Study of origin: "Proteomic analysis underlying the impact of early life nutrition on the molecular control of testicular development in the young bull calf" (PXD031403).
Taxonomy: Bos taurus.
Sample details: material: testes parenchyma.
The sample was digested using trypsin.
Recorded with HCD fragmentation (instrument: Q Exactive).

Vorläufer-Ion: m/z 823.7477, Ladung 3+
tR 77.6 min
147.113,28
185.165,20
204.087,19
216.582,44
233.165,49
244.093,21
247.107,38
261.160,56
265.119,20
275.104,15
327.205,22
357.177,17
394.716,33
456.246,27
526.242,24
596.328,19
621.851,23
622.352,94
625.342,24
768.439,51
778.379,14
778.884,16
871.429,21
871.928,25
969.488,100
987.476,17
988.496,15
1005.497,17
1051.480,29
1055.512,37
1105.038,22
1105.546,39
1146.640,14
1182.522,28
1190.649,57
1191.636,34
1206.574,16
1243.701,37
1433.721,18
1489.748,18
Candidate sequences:
* LFVGDPVWTPYNRPSDHLEAR (very likely)
Calculated monoisotopic mass: 2468.2237 Da
Explained intensity: 33%
Bond coverage: 6 of 20
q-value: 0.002
Observed mass: 2468.221 Da
Order not shown by the fragments: L1-F2, G4-D5, P6-V7, T9-D16, H17-R21
Marked peaks:
233.165  a2
261.160  b2
625.342  y5
778.379  y13^2+
778.884  y13^2+ iso1
871.429  y14^2+
871.928  y14^2+ iso1
969.488  y16^2+
1055.512  y18^2+
1105.038  y19^2+
1105.546  y19^2+ iso1